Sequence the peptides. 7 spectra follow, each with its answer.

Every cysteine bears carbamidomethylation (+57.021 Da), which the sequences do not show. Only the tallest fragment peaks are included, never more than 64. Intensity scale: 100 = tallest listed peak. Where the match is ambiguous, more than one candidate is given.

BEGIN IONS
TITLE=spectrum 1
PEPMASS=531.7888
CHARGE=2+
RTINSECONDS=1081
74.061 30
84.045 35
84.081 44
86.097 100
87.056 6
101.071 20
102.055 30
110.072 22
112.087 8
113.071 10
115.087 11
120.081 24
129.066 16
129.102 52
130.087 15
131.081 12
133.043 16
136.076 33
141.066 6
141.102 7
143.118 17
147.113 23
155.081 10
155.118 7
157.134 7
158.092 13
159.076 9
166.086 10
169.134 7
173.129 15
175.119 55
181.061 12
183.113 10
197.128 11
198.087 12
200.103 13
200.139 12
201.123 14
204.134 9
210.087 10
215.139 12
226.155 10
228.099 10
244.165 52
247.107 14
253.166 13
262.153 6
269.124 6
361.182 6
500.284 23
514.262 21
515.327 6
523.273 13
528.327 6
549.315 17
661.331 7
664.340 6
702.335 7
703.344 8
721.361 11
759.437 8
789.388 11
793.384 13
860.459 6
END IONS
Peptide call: LREDFQVR (confident)
Peak labels: 86.097: Imm-L/I, 175.119: y1, 84.045: Imm-E-H2O, 102.055: Imm-E, 120.081: Imm-F, 514.262: b4, 101.071: Imm-Q, 549.315: y4, 158.092: y1-NH3, 793.384: y6, 523.273: p-NH3 2+, 253.166: b2-NH3, 789.388: b6, 112.087: Imm-R-NH3, 661.331: b5, 664.340: y5

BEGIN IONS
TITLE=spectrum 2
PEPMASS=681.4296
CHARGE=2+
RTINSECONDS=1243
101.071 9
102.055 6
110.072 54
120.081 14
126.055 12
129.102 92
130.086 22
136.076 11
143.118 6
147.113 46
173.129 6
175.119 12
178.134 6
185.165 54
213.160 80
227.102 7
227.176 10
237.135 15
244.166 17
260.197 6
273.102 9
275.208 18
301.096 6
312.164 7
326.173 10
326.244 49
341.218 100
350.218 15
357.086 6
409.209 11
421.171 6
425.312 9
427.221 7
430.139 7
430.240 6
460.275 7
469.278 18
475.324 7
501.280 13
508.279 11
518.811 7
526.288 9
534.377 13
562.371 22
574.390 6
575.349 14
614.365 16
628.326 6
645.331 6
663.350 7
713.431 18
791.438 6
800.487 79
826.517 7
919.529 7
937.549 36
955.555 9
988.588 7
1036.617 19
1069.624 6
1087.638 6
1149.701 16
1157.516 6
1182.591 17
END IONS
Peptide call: LVIVHPEVTVKK (confident)
Peak labels: 129.102: y1-H2O, 213.160: b2, 800.487: y7, 185.165: a2, 110.072: Imm-H, 326.244: b3, 147.113: y1, 937.549: y8, 562.371: b5, 130.086: y1-NH3, 1036.617: y9, 275.208: y2, 469.278: y8 2+, 1149.701: y10, 350.218: int(IVH), 237.135: int(VH), 575.349: y10 2+, 534.377: a5, 326.173: int(PEV), 425.312: b4, 526.288: int(PEVTV), 227.102: int(PE), 518.811: y9 2+, 919.529: y8-H2O, 460.275: y8-H2O 2+, 988.588: b9, 427.221: int(PEVT), 475.324: y4, 574.390: y5, 102.055: Imm-E, 1087.638: b10

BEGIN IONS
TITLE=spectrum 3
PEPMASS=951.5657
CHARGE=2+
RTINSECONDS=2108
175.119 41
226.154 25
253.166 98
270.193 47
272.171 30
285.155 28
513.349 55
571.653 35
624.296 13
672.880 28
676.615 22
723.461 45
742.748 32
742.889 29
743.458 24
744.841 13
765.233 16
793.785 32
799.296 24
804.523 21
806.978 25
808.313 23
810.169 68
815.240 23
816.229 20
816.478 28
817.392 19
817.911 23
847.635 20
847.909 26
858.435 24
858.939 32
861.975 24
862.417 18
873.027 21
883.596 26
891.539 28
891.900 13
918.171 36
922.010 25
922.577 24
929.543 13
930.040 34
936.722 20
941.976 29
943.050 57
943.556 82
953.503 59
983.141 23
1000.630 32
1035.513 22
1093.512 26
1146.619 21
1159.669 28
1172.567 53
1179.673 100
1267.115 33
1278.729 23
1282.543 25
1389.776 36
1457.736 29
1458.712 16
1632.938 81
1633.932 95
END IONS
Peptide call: LRPGSLVPPLETEKLPR (fairly confident)
Peak labels: 1179.673: y10, 253.166: b2-NH3, 1633.932: y15 13C, 943.556: p-NH3 2+ 13C, 1632.938: y15, 943.050: p-NH3 2+, 513.349: y4, 270.193: b2, 723.461: b7, 175.119: y1, 1389.776: b13, 272.171: y2, 1159.669: b11, 806.978: b15-H2O 2+, 1278.729: y11

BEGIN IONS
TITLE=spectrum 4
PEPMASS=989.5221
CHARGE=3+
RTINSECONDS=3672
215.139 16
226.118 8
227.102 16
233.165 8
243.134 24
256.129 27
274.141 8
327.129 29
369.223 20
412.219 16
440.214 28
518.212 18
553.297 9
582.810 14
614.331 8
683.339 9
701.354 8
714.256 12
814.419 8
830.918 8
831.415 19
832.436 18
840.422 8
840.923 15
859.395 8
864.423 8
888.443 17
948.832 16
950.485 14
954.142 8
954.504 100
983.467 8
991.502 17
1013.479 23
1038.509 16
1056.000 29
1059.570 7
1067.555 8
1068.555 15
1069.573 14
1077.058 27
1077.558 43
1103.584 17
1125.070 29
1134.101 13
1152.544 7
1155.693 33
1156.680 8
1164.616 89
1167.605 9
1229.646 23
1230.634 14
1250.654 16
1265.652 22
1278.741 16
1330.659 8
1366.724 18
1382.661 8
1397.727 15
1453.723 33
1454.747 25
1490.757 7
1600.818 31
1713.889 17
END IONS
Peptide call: SSVLDQALPNDILFSTTPPYHSTLPPR (fairly confident)
Peak labels: 1164.616: y10, 1077.558: y19 2+ 13C, 1453.723: y13, 1600.818: b15, 327.129: int(PND), 1125.070: y20-NH3 2+, 440.214: int(LPND), 256.129: b3-H2O, 1077.058: y19 2+, 1265.652: y11, 369.223: y3, 1366.724: b13, 1713.889: y15, 1068.555: y19-NH3 2+, 582.810: y10 2+, 683.339: b7-H2O, 553.297: int(PNDIL), 274.141: b3, 1067.555: y9, 814.419: b8, 701.354: b7

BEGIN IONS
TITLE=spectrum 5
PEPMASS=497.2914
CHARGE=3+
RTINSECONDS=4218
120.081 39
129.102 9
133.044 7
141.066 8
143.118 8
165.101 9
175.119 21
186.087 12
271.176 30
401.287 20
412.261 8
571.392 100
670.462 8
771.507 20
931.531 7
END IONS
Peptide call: GGALLFCTVGILLR (confident)
Peak labels: 571.392: y5, 120.081: Imm-F, 271.176: y2-NH3, 175.119: y1, 401.287: y3, 771.507: y7, 186.087: b3, 670.462: y6, 931.531: y8, 133.044: Imm-C(cam)

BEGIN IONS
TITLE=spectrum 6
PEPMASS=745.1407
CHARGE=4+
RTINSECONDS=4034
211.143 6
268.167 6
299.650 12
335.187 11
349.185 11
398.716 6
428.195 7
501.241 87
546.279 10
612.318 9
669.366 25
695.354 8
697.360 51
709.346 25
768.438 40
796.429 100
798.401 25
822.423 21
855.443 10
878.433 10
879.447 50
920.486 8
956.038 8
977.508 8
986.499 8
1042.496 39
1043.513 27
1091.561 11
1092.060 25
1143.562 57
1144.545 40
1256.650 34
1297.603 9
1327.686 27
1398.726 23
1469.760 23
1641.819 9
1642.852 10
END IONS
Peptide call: TRENPVVPIGCLATAAALTYGLYSFHR (confident)
Peak labels: 796.429: b7, 501.241: b4, 1143.562: y9, 697.360: b6, 879.447: y7, 768.438: a7, 1042.496: y8, 1256.650: y10, 1327.686: y11, 669.366: a6, 709.346: y5, 1092.060: y20 2+ 13C, 1398.726: y12, 1469.760: y13, 822.423: y6, 299.650: b5 2+, 349.185: b6 2+, 1091.561: y20 2+, 546.279: y4, 1641.819: y15, 612.318: b11 2+, 986.499: y18 2+, 428.195: int(PIGC), 211.143: int(PI), 398.716: b7 2+, 268.167: int(PIG)

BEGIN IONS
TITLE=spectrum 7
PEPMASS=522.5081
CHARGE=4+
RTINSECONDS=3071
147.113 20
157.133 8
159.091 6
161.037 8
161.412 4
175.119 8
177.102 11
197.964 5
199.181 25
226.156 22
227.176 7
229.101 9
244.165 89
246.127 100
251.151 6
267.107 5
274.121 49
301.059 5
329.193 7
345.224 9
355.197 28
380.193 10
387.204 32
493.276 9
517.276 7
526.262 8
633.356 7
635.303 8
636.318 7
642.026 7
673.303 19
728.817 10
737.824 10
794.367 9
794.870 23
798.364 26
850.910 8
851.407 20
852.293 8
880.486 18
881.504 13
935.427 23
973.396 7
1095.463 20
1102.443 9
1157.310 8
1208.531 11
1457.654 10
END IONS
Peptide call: ICLLLEHLCHYFDEPK (confident)
Peak labels: 246.127: a2, 244.165: y2, 274.121: b2, 387.204: b3, 355.197: y3-H2O, 798.364: y6, 199.181: int(LL-CO), 935.427: y7, 226.156: y2-H2O, 147.113: y1, 1095.463: y8, 673.303: y10 2+, 1208.531: y9, 737.824: y11 2+, 380.193: int(LEH), 728.817: y11-H2O 2+, 493.276: int(LLEH), 794.367: y12 2+, 635.303: y5, 850.910: y13 2+, 636.318: b10-H2O 2+, 227.176: int(LL), 251.151: int(HL), 267.107: int(EH)

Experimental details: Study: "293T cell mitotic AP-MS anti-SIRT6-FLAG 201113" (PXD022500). Species: Homo sapiens. Sample conditions: strain: HEK293T; material: cells; treatment: paclitaxel (mitotic arrest); time: mitosis; medium: DMEM with 10% fetal bovine serum; extract: anti-FLAG immunoprecipitation, in-gel digest. Protease used: trypsin. Spectra from Q Exactive HF, fragmentation method HCD.